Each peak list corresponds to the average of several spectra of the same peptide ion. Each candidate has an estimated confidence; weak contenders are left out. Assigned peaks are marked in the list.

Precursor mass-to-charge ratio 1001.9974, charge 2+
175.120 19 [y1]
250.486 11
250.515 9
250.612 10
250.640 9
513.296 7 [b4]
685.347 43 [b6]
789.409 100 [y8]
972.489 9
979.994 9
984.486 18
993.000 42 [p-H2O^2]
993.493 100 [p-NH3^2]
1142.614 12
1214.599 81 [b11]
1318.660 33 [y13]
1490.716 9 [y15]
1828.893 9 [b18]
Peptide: WLGRGDKNTADGAAVNAMR
Certainty: low, 60%

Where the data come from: Taxon: Escherichia coli. Fragmentation | HCD.